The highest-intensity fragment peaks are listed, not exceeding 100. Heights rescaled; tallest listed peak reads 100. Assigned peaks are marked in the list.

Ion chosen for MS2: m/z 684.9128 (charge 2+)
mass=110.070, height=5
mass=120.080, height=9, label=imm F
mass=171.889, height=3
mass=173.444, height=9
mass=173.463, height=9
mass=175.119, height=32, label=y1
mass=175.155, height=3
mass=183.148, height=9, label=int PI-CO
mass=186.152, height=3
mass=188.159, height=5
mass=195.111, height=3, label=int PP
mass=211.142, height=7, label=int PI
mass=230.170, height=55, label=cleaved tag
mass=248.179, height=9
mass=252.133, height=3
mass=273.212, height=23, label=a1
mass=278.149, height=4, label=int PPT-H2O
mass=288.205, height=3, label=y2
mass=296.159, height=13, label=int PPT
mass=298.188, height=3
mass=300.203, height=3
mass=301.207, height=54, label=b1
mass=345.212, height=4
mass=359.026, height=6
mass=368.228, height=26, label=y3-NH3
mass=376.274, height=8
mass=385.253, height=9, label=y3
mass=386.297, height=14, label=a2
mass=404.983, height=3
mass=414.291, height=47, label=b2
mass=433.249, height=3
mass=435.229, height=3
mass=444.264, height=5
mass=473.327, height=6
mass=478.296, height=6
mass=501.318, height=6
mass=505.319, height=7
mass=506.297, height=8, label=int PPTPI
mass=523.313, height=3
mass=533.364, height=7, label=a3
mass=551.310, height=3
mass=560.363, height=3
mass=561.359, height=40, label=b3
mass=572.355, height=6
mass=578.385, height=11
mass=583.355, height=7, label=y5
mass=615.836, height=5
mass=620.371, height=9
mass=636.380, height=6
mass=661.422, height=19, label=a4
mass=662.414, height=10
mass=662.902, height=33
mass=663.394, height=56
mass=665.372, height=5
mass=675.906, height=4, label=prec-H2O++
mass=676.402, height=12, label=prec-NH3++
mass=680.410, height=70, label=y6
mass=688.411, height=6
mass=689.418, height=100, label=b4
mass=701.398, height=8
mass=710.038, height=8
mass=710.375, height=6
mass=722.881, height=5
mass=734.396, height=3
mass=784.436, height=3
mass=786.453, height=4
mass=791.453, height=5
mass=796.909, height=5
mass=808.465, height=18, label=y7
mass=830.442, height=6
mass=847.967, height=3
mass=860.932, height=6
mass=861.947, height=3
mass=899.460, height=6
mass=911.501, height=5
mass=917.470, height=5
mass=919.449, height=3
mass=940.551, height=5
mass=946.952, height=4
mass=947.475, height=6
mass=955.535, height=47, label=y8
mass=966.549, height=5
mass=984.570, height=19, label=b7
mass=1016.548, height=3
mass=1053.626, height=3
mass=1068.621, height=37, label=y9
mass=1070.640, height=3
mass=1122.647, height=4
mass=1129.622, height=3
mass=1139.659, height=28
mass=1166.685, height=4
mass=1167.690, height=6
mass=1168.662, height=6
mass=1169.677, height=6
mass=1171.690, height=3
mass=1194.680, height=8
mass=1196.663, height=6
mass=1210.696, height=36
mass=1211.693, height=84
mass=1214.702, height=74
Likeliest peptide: [+229.1629]-AIFQPPTPIR
Confidence: very strong, 99%
Modified residues: a TMT 6/10/11-plex tag on the N-terminus
Molecular formula: C62[13C]4H106N15[15N]O15
Theoretical neutral mass: 1367.8128 Da
Intensity explained: 52%
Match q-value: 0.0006

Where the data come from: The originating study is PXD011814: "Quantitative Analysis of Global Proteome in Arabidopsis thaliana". Sample origin: Arabidopsis thaliana. Liquid nitrogen grinding, urea lysis, TCA precipitation, trypsin digestion, TMT 6-plex labelling, high pH RP-HPLC into 18 fractions, nanoLC-MS/MS on Q Exactive with EASY-nLC 1000. The sample: material: seedling. Peptides were produced with trypsin as the protease. The instrument was Q Exactive, and the fragmentation method was HCD.